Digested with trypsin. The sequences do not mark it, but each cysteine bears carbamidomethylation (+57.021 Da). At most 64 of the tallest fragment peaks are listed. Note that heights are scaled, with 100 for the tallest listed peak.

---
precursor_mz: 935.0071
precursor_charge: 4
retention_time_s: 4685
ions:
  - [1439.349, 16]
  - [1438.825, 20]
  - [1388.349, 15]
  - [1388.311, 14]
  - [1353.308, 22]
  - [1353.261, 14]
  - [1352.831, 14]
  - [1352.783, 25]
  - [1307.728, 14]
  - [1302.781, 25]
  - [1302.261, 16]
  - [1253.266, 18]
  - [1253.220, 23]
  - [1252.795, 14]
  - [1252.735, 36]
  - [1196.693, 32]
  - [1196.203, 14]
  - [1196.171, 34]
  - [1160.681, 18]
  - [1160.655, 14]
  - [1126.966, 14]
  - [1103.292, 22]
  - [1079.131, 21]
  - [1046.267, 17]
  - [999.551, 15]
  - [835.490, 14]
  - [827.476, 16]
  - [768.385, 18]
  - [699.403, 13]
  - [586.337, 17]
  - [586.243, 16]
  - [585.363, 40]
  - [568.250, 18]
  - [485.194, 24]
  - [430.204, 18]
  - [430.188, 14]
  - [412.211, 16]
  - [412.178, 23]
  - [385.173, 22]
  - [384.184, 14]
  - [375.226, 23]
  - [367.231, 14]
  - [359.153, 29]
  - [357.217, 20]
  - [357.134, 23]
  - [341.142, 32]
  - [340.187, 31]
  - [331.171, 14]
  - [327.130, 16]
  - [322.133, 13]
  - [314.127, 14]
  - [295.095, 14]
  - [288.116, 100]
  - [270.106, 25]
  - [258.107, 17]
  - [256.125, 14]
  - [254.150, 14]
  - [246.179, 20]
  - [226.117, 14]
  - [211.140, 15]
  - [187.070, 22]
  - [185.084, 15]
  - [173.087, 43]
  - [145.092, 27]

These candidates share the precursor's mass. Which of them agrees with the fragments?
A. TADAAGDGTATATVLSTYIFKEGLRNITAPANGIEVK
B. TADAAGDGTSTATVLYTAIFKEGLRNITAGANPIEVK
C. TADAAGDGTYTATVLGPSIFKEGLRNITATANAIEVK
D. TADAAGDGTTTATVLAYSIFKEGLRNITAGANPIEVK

Answer: D (TADAAGDGTTTATVLAYSIFKEGLRNITAGANPIEVK). For the b and y ions, the match counts are 10 for A, 12 for B, 8 for C and 21 for D.

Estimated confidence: 99%
Interpreted peaks:
| m/z | ion |
|---|---|
| 246.179 | y2 |
| 375.226 | y3 |
| 585.363 | y5 |
| 699.403 | y6 |
| 827.476 | y8 |
| 999.551 | y10 |
| 1079.131 | y20^2+ |
| 1160.655 | y21^2+ |
| 1196.171 | y22^2+ |
| 1252.735 | y23^2+ |
| 835.490 | y23^3+ |
| 1302.261 | y24^2+ |
| 1352.783 | y25^2+ |
| 1388.311 | y26^2+ |
| 1438.825 | y27^2+ |
| 1103.292 | y32^3+ |
| 1126.966 | y33^3+ |
| 173.087 | b2 |
| 288.116 | b3 |
| 359.153 | b4 |
| 430.188 | b5 |
| 357.217 | y3-H2O |
| 270.106 | b3-H2O |
| 341.142 | b4-H2O |
| 412.178 | b5-H2O |
| 145.092 | a2 |
| 331.171 | a4 |
| 340.187 | int PIE |
| 1253.220 | y23^2+ isotope |
| 1302.781 | y24^2+ isotope |
| 1439.349 | y27^2+ isotope |